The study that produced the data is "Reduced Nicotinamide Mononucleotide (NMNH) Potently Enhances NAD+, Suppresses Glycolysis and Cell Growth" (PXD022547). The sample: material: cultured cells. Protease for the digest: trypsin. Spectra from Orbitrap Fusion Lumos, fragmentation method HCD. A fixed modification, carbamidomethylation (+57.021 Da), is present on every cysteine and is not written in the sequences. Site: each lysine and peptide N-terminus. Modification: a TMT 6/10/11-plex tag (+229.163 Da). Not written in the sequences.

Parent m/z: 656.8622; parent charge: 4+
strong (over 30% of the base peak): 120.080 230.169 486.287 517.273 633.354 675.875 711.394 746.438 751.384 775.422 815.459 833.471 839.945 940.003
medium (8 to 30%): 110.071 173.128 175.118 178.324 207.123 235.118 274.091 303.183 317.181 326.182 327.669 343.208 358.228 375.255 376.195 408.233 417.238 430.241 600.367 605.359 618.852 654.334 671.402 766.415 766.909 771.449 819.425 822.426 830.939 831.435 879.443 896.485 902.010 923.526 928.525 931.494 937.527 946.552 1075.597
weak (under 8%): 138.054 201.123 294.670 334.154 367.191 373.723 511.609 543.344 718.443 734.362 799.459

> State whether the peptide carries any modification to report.
None to report.

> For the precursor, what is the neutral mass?
First m/z − 1.00728, then × 4: 2623.420 Da.

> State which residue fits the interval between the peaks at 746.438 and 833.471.
That is a gap of 87.033, so it matches serine (S) (residue mass 87.032).

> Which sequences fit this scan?
QQFLSLEQANKGAPHSSPAR (prob. 99%)

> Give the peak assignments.
mz,ion
110.071,Imm-H
120.080,Imm-F
173.128,LS-CO internal
175.118,y1
201.123,LS internal
207.123,PH-CO internal
230.169,tag ion
235.118,PH internal
326.182,y3-NH3
327.669,y6++
343.208,y3
358.228,b1
367.191,y7-H2O++
376.195,y7++
430.241,y4
486.287,b2
517.273,y5
543.344,ANK internal
600.367,ANKG internal
605.359,a3
618.852,y10++
633.354,b3
654.334,y6
671.402,QANK internal
675.875,y11++
711.394,y12++
718.443,a4
734.362,y7-NH3
746.438,b4
751.384,y7
766.415,y13-H2O++
766.909,y13-NH3++
775.422,y13++
815.459,b5-H2O
822.426,y8
830.939,y14-H2O++
831.435,y14-NH3++
833.471,b5
839.945,y14++
879.443,y9
896.485,y15++
902.010,b12++
928.525,b13-H2O++
931.494,y16-NH3++
937.527,b13++
940.003,y16++
946.552,b6
1075.597,b7

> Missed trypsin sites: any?
1 in total, after K11.

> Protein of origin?
Mitotic interactor and substrate of PLK1 (MISP, Q8IVT2), residues 198 to 217.